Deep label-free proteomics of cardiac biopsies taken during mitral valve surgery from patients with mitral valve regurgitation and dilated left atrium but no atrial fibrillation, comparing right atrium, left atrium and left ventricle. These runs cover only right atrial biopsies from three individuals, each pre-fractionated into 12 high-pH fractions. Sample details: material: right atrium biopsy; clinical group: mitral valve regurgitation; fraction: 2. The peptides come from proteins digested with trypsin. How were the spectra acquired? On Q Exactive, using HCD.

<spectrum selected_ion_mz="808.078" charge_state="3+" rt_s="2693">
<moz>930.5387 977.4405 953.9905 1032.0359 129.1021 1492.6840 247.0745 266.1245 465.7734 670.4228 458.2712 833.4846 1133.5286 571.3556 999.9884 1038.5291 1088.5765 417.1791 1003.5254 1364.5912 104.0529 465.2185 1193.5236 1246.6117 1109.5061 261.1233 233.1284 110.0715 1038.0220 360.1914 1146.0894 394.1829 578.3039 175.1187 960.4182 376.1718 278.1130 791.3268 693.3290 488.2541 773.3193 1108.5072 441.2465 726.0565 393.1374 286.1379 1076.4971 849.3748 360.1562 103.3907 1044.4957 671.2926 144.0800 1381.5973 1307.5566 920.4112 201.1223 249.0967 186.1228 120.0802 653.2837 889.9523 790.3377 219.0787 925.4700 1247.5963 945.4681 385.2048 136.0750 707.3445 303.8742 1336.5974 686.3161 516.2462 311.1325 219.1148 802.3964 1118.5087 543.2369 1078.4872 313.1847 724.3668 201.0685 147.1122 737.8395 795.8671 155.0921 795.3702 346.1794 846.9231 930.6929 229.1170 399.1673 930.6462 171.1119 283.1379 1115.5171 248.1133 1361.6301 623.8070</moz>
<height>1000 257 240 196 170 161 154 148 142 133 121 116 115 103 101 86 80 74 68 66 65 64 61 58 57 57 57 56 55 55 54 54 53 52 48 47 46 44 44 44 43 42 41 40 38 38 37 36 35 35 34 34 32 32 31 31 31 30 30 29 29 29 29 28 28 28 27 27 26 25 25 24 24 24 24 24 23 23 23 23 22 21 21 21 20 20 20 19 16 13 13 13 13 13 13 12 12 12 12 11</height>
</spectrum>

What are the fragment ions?
175.1187 = y1 +R, 458.2712 = y4 +PSV, 571.3556 = y5 +L, 670.4228 = y6 +V, 833.4846 = y7 +Y, 930.5387 = y8 +P, 465.7734 = y8++, 889.9523 = y15++, 953.9905 = y17++ +GA, 1003.5254 = y18++ +V, 1032.0359 = y19++ +G, 1088.5765 = y20++ +L, 726.0565 = y20+++, 1146.0894 = y21++ +N[+0.9840], 247.0745 = b2 +MN[+0.9840], 360.1562 = b3 +L, 417.1791 = b4 +G, 516.2462 = b5 +V, 1078.4872 = b10, 1193.5236 = b11 +D, 1307.5566 = b12 +N, 1364.5912 = b13 +G, 1492.6840 = b14 +K, 795.3702 = b15++ +P, 441.2465 = y4-NH3, 399.1673 = b4-H2O, 790.3377 = b8-NH3, 737.8395 = b14-H2O++, 219.0787 = a2, 488.2541 = a5, 1336.5974 = a13, 802.3964 = precursor-NH3+++, 171.1119 = internal-LG, 186.1228 = internal-GK, 201.1223 = internal-N[+0.9840]L-CO, 229.1170 = internal-N[+0.9840]L, 233.1284 = internal-PY-CO, 261.1233 = internal-PY, 286.1379 = internal-N[+0.9840]LG, 360.1914 = internal-PYV, 385.2048 = internal-N[+0.9840]LGV, 104.0529 = M immonium, 136.0750 = Y immonium, 795.8671 = b15++ 13C

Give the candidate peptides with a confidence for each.
1. MN[+0.9840]LGVGAYRDDNGKPYVLPSVR, confident